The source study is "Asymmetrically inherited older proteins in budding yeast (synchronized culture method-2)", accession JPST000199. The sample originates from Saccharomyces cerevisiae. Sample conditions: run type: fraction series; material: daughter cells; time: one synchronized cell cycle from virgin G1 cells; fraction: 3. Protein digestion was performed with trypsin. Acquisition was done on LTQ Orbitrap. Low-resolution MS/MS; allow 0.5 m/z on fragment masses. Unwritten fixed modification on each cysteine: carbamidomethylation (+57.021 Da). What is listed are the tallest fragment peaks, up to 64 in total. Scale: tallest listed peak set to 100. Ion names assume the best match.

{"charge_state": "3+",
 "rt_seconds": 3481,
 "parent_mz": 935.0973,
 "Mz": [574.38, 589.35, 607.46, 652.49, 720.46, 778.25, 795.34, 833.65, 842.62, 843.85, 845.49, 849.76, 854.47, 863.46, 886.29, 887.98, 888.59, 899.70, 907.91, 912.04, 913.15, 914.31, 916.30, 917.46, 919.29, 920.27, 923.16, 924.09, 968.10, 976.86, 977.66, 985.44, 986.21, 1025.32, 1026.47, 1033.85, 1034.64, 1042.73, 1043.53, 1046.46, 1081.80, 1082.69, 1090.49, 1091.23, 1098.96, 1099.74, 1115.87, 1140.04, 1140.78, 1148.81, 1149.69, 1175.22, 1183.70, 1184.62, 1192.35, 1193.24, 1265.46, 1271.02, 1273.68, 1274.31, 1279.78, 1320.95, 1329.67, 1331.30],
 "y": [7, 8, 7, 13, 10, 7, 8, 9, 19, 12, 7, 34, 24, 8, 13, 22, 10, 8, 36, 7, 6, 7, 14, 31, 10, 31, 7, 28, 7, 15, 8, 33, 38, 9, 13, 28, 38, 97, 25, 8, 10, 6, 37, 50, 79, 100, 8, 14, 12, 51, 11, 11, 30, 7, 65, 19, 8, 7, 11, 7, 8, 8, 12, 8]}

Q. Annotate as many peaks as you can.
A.
1042.73,y18++
1098.96,y19++
1192.35,y21++
1148.81,y20++
849.76,y22+++
985.44,y17++
887.98,y23+++
842.62,y14++
652.49,y11++
1273.68,y22++
720.46,b7
1046.46,y9
1279.78,b23++
1331.30,y23++
863.46,a9
589.35,b6-H2O
795.34,y21+++
574.38,y5
607.46,b6

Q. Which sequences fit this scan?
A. AADYSVINGNDENHKEDNNESQIVK - 99%

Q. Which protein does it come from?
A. ATP-dependent RNA helicase ROK1 (ROK1, P45818), residues 23 to 47.

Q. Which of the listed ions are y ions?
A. y5, y9, y11, y14, y17, y18, y19, y20, y21, y22 and y23.

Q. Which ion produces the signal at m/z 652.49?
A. The identity of the m/z 652.49 peak is y11++: the last 11 residues (KEDNNESQIVK), charge 2+.